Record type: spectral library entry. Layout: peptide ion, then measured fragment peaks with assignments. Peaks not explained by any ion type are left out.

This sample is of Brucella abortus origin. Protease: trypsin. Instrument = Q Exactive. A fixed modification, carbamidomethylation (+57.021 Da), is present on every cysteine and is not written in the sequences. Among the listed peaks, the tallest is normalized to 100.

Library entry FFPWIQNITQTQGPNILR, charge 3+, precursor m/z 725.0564
120.082 / 76 [imm. F], 159.092 / 29 [imm. W], 175.119 / 28 [y1], 230.113 / 9 [int(TQ)],
256.144 / 32 [int(PW-28)], 267.150 / 56 [a2], 284.139 / 51 [int(PW)], 288.204 / 13 [y2],
295.145 / 12 [b2], 397.224 / 13 [int(PWI)], 525.285 / 11 [int(PWIQ)], 578.273 / 10 [b4],
612.381 / 38 [y5], 639.319 / 23 [int(PWIQN)], 669.406 / 100 [y6], 752.412 / 11 [int(PWIQNI)],
797.459 / 47 [y7], 898.508 / 49 [y8], 1009.548 / 9 [y9-17], 1026.559 / 38 [y9],
1110.604 / 12 [y10-17], 1127.600 / 39 [y10]
Conf.: 99%

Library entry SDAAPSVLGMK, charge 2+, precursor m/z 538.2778
129.103 / 5 [y1-18], 130.087 / 2 [y1-17], 147.113 / 7 [y1], 159.077 / 2 [int(DA-28)],
175.072 / 20 [a2], 185.093 / 2 [int(PS)], 187.071 / 2 [int(DA)], 203.067 / 63 [b2],
246.110 / 10 [a3], 266.151 / 7 [int(PSV-18)], 274.104 / 78 [b3], 278.154 / 4 [y2],
284.161 / 11 [int(PSV)], 335.176 / 16 [y3], 366.210 / 22 [y7^2], 397.246 / 5 [int(PSVL)],
448.259 / 17 [y4], 454.268 / 2 [int(PSVLG)], 547.328 / 6 [y5], 585.304 / 4 [int(PSVLGM)],
634.364 / 12 [y6], 713.404 / 4 [y7-18], 731.414 / 100 [y7], 802.448 / 15 [y8],
873.487 / 18 [y9]
Conf.: 99%

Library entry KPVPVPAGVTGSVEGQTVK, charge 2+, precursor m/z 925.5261
129.103 / 12 [y1-18], 130.087 / 4 [y1-17], 147.114 / 11 [y1], 169.134 / 14 [int(PV-28)],
197.130 / 22 [int(PV)], 246.181 / 13 [y2], 307.214 / 74 [b3-18], 325.222 / 100 [b3],
347.230 / 14 [y3], 393.250 / 10 [int(PVPV)], 404.260 / 3 [b4-18], 422.275 / 10 [b4],
493.352 / 5 [a5], 521.346 / 53 [b5], 532.314 / 18 [y5], 661.354 / 6 [y6],
665.360 / 33 [y14^2], 763.415 / 4 [y16^2], 793.933 / 15 [b17-18^2], 812.943 / 3 [y17^2],
845.538 / 4 [b9], 861.483 / 4 [y18^2], 904.476 / 12 [y9], 916.523 / 27 [parent-18^2],
946.571 / 3 [b10], 1005.523 / 21 [y10], 1104.603 / 4 [y11], 1161.625 / 15 [y12],
1189.692 / 13 [b13], 1232.657 / 4 [y13], 1311.680 / 4 [y14-18], 1318.737 / 15 [b14],
1329.705 / 100 [y14], 1375.760 / 4 [b15], 1428.783 / 6 [y15], 1503.827 / 10 [b16],
1525.828 / 93 [y16], 1604.869 / 4 [b17], 1624.884 / 4 [y17], 1721.923 / 3 [y18]
Conf.: 99%